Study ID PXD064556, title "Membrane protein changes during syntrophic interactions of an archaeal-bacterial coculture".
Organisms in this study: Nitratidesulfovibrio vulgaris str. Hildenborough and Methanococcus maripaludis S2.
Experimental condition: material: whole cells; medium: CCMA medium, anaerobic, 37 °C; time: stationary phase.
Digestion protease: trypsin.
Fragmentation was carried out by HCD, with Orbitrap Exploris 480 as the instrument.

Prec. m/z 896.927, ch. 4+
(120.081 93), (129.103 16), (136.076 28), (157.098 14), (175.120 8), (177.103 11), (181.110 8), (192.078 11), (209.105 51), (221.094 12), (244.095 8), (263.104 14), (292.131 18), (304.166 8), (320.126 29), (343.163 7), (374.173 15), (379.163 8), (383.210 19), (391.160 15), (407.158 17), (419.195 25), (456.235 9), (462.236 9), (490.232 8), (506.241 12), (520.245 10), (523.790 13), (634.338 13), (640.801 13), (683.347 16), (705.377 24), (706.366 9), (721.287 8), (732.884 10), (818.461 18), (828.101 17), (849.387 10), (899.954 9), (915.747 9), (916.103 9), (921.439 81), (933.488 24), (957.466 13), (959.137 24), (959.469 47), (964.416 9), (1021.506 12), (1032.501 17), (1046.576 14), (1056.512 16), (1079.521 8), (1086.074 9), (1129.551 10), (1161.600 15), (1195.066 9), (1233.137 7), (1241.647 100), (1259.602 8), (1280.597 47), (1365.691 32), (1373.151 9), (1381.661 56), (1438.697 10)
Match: VGFDAGYLPFEMTDKN(+0.98)GNYVGFDIDIAKEMAR [0.95]
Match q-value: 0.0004; Source protein: Amino acid ABC transporter, periplasmic amino acid-binding protein (DVU_0966, Q72DG3); Position in protein: 44-75; Residues the ladder does not order: V1-G2, G6-Y7, P9-F10, T13-D14, G17-Y19, G21-F22, E29-A31
Labelled peaks:
imm(F): 120.08
a2+: 129.10
imm(Y): 136.08
b2+: 157.10
y1+: 175.12
int. GY: 221.09
int. DAG: 244.10
int. FD: 263.10
int. AGY: 292.13
b3+: 304.17
int. GFD: 320.13
int. PFE: 374.17
int. DAGY: 407.16
b4+: 419.20
a5+: 462.24
b5+: 490.23
y4+: 506.24
y9++: 523.79
y5+: 634.34
y12++: 683.35
y6+: 705.38
int. PFEMTD: 721.29
y13++: 732.88
y7+: 818.46
y16++: 899.95
y24+++: 921.44
y8+: 933.49
y17++: 957.47
y25+++: 959.14
y25+++ isotope: 959.47
y18++: 1021.51
y27+++: 1032.50
y9+: 1046.58
y20++: 1129.55
y10+: 1161.60
y21++: 1195.07
y22++: 1259.60
y12+: 1365.69
y24-NH3++: 1373.15
y24++: 1381.66